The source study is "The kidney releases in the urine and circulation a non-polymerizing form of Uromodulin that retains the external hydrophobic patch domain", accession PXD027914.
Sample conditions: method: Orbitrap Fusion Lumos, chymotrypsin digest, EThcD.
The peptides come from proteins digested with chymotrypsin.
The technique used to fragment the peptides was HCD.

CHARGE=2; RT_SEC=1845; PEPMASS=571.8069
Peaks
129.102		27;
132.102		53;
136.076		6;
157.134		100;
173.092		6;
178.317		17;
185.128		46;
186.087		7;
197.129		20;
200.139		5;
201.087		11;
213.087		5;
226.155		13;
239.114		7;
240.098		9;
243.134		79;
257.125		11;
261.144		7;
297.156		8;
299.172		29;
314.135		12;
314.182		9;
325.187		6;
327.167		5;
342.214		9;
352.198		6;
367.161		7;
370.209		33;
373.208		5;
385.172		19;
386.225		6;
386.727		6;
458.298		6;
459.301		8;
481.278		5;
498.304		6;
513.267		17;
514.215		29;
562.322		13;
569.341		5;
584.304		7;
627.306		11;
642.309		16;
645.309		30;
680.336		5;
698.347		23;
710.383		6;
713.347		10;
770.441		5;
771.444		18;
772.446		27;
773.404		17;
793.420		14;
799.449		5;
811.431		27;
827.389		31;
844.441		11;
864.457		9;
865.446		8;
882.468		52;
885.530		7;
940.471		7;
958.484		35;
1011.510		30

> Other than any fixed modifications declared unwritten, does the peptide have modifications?
No modification to report.

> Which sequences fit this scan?
ALNAKPDTAEL
ID confidence: very strong, 99%

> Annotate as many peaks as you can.
132.102 [y1], 261.144 [y2], 645.309 [y6], 773.404 [y7], 844.441 [y8], 958.484 [y9], 185.128 [b2], 299.172 [b3], 370.209 [b4], 498.304 [b5], 710.383 [b7], 811.431 [b8], 882.468 [b9], 1011.510 [b10], 243.134 [y2-H2O], 940.471 [y9-H2O], 352.198 [b4-H2O], 481.278 [b5-NH3], 793.420 [b8-H2O], 864.457 [b9-H2O], 865.446 [b9-NH3], 157.134 [a2], 342.214 [a4], 173.092 [internal-TA], 186.087 [internal-NA], 200.139 [internal-AK], 201.087 [internal-AE], 213.087 [internal-PD], 226.155 [internal-KP], 314.135 [internal-PDT], 314.182 [internal-NAK], 385.172 [internal-PDTA], 514.215 [internal-PDTAE]